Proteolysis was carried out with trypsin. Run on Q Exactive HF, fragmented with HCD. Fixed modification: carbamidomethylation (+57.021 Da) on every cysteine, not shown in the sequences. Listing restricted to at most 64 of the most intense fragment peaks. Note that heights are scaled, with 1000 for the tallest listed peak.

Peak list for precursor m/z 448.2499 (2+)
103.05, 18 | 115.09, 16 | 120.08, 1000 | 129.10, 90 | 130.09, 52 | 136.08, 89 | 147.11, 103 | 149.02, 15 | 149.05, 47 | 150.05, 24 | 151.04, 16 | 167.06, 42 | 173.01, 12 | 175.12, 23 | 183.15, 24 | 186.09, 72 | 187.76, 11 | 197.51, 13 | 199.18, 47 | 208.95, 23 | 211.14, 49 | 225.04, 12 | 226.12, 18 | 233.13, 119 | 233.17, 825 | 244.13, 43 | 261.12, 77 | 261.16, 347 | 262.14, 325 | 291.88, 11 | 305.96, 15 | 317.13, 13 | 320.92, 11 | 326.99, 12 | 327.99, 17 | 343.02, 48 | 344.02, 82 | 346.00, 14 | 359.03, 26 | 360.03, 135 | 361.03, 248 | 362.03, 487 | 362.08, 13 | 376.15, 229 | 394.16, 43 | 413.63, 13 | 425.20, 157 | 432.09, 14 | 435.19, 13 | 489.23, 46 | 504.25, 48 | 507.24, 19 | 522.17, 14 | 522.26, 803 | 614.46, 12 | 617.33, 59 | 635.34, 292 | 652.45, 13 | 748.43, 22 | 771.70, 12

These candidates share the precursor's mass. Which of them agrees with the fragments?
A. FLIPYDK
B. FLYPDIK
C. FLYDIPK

A, peptide FLIPYDK. Per candidate, the matched b and y ions number 7 for A, 4 for B and 4 for C.

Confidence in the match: firm
Peak assignments: [(147.11, "y1"), (262.14, "y2"), (425.20, "y3"), (522.26, "y4"), (635.34, "y5"), (748.43, "y6"), (261.16, "b2"), (129.10, "y1-H2O"), (130.09, "y1-NH3"), (244.13, "y2-H2O"), (504.25, "y4-H2O"), (617.33, "y5-H2O"), (233.17, "a2"), (183.15, "int IP-CO"), (211.14, "int IP"), (233.13, "int PY-CO"), (261.12, "int PY"), (376.15, "int PYD"), (489.23, "int IPYD"), (120.08, "immonium F"), (136.08, "immonium Y")]